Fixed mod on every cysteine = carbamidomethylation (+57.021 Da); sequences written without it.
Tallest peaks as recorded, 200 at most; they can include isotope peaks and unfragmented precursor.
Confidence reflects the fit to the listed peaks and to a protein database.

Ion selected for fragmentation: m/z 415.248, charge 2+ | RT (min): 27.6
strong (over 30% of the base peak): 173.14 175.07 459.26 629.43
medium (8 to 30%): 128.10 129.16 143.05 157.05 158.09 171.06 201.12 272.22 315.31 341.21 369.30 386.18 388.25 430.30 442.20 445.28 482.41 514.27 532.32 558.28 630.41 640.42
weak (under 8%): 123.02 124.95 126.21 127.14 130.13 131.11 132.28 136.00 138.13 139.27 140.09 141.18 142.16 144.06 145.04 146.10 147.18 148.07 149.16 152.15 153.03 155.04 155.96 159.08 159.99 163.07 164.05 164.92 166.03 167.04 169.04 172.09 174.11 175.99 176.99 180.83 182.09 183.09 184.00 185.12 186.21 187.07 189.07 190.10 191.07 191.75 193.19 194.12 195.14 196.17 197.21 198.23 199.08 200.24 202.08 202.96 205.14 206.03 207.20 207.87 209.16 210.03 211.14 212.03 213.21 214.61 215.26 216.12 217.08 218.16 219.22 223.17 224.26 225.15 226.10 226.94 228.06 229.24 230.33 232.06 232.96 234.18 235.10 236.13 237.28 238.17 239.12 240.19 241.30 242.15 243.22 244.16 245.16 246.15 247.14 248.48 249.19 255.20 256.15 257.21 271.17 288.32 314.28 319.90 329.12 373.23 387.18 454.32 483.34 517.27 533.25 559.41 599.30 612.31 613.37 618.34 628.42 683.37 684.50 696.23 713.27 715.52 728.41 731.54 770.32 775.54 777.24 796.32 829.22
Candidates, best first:
  TVAVGGGLR	firm, 99%
Molecular formula: C35H64N12O11
Monoisotopic mass: 828.4818 Da
Share of listed intensity explained: 42%
Backbone bonds with an ion: 5 of 8
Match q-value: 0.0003
Fragment matches:
| m/z | ion |
|---|---|
| 173.14 | a2 |
| 629.43 | y7 |
| 459.26 | y5 |
| 175.07 | y1 |
| 201.12 | b2 |
| 558.28 | y6 |
| 272.22 | b3 |
| 157.05 | y1-18 |
| 630.41 | y7+i |
| 442.20 | y5-17 |
| 315.31 | y7(2+) |
| 514.27 | a7 |
| 612.31 | y7-17 |
| 559.41 | y6+i |
| 183.09 | b2-18 |
| 728.41 | y8 |

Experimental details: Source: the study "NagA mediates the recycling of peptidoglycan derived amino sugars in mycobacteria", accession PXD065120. In terms of species, the sample is from Mycolicibacterium smegmatis. Sample conditions: material: whole cells; medium: Middlebrook 7H9; time: mid-exponential phase (OD600 0.8); genotype: nagA deletion mutant. Proteins were digested with trypsin. Recorded on Orbitrap Fusion. MS2 resolution: low (0.5 m/z tolerance).